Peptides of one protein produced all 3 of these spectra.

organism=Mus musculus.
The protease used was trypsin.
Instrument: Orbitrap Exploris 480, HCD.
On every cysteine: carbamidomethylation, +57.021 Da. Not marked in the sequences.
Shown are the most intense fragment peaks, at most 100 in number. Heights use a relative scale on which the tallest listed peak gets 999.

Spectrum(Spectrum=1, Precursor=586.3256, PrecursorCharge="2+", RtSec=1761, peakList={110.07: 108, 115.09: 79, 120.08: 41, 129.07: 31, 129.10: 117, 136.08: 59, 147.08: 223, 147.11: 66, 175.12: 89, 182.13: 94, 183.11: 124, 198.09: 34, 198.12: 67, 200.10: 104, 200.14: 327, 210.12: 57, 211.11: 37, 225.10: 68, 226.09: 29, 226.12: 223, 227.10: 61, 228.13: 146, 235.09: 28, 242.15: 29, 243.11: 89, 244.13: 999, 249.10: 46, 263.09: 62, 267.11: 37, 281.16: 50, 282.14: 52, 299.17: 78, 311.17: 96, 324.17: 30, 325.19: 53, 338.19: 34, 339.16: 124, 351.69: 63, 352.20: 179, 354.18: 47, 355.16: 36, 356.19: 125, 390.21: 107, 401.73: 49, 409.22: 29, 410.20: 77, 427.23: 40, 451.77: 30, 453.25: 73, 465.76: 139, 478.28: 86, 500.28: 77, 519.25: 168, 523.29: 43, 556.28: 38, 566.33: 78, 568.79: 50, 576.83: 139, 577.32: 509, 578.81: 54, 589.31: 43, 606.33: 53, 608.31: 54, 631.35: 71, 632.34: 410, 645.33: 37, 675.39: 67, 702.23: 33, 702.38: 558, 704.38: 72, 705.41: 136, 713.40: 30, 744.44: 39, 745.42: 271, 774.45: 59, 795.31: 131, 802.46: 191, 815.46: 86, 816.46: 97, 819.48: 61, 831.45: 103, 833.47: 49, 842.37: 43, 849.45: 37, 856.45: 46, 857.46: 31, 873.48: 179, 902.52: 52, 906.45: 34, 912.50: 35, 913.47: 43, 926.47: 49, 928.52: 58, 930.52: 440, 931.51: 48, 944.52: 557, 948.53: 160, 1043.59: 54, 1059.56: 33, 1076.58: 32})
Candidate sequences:
  QVAQILESQR (secure, 99%)
Peak identities: {"175.12": "y1", "200.14": "a2", "210.12": "b2-H2O", "211.11": "b2-NH3", "228.13": "b2", "281.16": "b3-H2O", "282.14": "b3-NH3", "299.17": "b3", "390.21": "y3", "409.22": "b4-H2O", "427.23": "b4", "519.25": "y4", "523.29": "b5-NH3", "577.32": "parent-H2O++", "632.34": "y5", "745.42": "y6", "856.45": "y7-NH3", "873.48": "y7", "944.52": "y8", "1043.59": "y9"}

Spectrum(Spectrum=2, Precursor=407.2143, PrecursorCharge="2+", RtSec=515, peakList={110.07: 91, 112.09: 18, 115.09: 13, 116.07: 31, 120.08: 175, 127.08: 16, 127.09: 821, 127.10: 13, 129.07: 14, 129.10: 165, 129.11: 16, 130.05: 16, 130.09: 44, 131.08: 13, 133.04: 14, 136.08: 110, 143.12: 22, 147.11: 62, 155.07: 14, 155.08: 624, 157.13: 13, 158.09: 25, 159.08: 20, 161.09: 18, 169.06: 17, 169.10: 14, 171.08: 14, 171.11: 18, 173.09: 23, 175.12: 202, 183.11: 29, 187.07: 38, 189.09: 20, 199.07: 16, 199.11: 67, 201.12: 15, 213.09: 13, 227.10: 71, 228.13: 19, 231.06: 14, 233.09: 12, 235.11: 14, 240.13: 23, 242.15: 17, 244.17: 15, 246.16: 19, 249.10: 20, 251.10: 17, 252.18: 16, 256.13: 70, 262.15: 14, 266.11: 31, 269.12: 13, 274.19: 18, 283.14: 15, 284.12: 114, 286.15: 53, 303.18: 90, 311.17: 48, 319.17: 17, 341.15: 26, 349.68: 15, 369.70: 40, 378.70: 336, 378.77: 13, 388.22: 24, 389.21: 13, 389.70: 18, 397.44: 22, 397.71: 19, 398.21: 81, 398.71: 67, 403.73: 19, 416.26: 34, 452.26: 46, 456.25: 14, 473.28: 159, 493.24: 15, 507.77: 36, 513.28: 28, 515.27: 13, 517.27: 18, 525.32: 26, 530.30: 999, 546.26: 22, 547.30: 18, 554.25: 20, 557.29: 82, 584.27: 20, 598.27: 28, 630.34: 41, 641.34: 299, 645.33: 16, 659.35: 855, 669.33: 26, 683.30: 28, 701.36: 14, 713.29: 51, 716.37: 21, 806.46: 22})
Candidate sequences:
  GPEGGIQR (secure, 99%)
Peak identities: {"112.09": "imm(R-NH3)", "127.09": "a2", "129.11": "imm(R)", "143.12": "GI-CO internal", "155.08": "b2", "158.09": "y1-NH3", "159.08": "EG-CO internal", "169.06": "EG-H2O internal", "171.11": "GI internal", "175.12": "y1", "187.07": "EG internal", "199.11": "PE-CO internal", "227.10": "PE internal", "228.13": "GGI internal", "242.15": "IQ internal", "256.13": "a3", "266.11": "b3-H2O", "284.12": "b3", "286.15": "y2-NH3", "303.18": "y2", "341.15": "b4", "369.70": "y7-H2O++", "378.70": "y7++", "398.21": "parent-H2O++", "398.71": "parent-NH3++", "416.26": "y3", "456.25": "y4-NH3", "473.28": "y4", "493.24": "b6-H2O", "513.28": "y5-NH3", "530.30": "y5", "641.34": "y6-H2O", "659.35": "y6"}

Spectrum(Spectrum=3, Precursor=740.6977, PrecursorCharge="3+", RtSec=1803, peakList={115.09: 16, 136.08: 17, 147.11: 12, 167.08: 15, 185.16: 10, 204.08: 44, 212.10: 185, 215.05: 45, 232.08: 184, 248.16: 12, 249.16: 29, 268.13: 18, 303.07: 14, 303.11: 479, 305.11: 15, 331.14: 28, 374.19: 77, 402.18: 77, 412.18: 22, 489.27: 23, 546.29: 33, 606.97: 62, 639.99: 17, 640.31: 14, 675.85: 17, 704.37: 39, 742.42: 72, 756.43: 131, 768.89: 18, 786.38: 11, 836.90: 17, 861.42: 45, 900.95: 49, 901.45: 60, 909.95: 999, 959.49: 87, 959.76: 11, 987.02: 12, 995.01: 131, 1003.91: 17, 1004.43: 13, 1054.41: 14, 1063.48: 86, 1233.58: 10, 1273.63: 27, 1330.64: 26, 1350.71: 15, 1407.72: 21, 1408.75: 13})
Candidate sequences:
  ACAVPGQEGPPERDPLGPGSTK (secure, 99%)
Peak identities: {"147.11": "y1", "204.08": "a2", "212.10": "GPG internal", "232.08": "b2", "248.16": "y2", "303.11": "b3", "331.14": "CAV internal", "374.19": "a4", "402.18": "b4", "412.18": "PGQE internal", "489.27": "y5", "546.29": "y6", "639.99": "y19+++", "675.85": "y13++", "704.37": "y14++", "756.43": "y8", "768.89": "y15++", "861.42": "y17++", "900.95": "y18-H2O++", "901.45": "y18-H2O++ iso1", "909.95": "y18++", "959.49": "y19++", "995.01": "y20++", "1350.71": "y13", "1407.72": "y14"}

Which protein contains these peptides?
Rho guanine nucleotide exchange factor 25 (Arhgef25, Q9CWR0).

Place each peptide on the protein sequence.
ACAVPGQEGPPERDPLGPGSTK (25-46), GPEGGIQR (475-482), QVAQILESQR (499-508).

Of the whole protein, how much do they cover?
6% of the protein: 40 of 618 residues.